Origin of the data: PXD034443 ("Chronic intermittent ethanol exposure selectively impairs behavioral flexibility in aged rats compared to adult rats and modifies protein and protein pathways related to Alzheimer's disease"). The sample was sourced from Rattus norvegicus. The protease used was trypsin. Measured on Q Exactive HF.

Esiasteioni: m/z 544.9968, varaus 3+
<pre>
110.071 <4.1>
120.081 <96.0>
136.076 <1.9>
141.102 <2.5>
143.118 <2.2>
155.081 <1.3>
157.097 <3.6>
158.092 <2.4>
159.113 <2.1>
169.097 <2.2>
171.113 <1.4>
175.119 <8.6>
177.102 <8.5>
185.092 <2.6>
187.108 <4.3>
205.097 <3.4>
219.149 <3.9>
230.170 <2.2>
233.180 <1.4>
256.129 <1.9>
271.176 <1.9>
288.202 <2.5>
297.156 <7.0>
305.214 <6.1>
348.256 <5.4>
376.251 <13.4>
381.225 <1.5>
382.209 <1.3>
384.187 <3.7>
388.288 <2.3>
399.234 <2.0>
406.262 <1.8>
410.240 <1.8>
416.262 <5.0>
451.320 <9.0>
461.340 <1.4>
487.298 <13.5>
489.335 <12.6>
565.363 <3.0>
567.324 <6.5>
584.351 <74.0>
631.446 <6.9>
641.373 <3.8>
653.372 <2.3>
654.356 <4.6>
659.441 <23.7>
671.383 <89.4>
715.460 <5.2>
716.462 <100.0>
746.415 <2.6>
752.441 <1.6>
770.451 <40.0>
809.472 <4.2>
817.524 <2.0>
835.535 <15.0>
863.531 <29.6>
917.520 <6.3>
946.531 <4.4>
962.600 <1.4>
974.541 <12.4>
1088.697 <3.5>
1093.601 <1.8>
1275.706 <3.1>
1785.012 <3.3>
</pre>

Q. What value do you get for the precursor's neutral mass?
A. Neutral mass: 1631.969 Da; formula: (m/z − 1.00728) × 3.

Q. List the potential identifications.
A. (tmtpro)-ALGLGFVSPAQLR
Chance of being right: 99%

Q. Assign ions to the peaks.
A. 175.119 y1 | 288.202 y2 | 416.262 y3 | 487.298 y4 | 584.351 y5 | 671.383 y6 | 770.451 y7 | 917.520 y8 | 974.541 y9 | 376.251 b1 | 489.335 b2 | 659.441 b4 | 716.462 b5 | 863.531 b6 | 962.600 b7 | 158.092 y1-NH3 | 271.176 y2-NH3 | 399.234 y3-NH3 | 567.324 y5-NH3 | 653.372 y6-H2O | 654.356 y6-NH3 | 752.441 y7-H2O | 348.256 a1 | 461.340 a2 | 631.446 a4 | 835.535 a6 | 141.102 PA-CO internal | 143.118 LG-CO internal | 157.097 SP-CO internal | 159.113 VS-CO internal | 169.097 PA internal | 171.113 LG internal | 177.102 GF-CO internal | 185.092 SP internal | 187.108 VS internal | 205.097 GF internal | 256.129 SPA internal | 297.156 PAQ internal | 384.187 SPAQ internal | 410.240 PAQL internal | 120.081 imm F | 305.214 whole tag

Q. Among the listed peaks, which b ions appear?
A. b1, b2, b4, b5, b6 and b7.

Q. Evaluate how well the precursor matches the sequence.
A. Calc. m/z 544.9967, error +0.1 ppm.

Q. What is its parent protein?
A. ATP synthase mitochondrial F1 complex assembly factor 1 (Predicted), isoform CRA_a (Atpaf1, A6JZ48), residues 56 to 68.